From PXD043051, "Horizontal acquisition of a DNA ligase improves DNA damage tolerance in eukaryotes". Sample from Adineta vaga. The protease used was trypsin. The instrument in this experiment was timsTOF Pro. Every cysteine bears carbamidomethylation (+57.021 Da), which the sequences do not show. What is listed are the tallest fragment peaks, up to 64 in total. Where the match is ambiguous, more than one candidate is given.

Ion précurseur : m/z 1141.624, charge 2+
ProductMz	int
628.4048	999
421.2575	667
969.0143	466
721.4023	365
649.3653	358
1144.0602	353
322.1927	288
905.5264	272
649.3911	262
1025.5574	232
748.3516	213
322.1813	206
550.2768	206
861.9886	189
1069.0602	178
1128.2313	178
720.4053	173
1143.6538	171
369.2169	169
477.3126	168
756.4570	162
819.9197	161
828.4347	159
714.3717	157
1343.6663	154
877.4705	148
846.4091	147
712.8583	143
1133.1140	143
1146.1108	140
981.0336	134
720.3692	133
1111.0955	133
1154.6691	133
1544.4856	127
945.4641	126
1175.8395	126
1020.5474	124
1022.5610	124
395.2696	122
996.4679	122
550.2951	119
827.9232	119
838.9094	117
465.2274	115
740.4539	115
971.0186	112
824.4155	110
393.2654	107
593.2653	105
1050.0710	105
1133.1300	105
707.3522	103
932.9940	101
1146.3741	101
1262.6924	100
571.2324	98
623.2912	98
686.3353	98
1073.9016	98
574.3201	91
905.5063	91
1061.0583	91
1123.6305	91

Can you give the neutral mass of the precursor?
2281.233 Da, from (m/z − 1.00728) × 2.

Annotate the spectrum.
628.4048	y6
756.4570	y7 +Q
1262.6924	y11
981.0336	y18++
322.1927	b3 +AIH
421.2575	b4 +V
550.2951	b5 +E
649.3653	b6 +V
720.4053	b7 +A
905.5264	b9 +GK
1020.5474	b10 +D
707.3522	b13++ +YET
827.9232	b15++ +LQ
932.9940	b17++ +PL
1133.1140	precursor-NH3++

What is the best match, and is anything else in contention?
AIHVEVAGKDYETLQPLAISK
How sure: firm, 99%
Not ruled out: n/a

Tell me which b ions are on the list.
b3, b4, b5, b6, b7, b9, b10, b13, b15 and b17.

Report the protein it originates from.
Electron transfer flavoprotein subunit beta (EDS130_LOCUS31562, A0A815ETC2, Adineta ricciae), residues 85 to 105; number of other genes with the same peptide: 1.

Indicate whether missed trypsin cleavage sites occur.
1 skipped, after K9.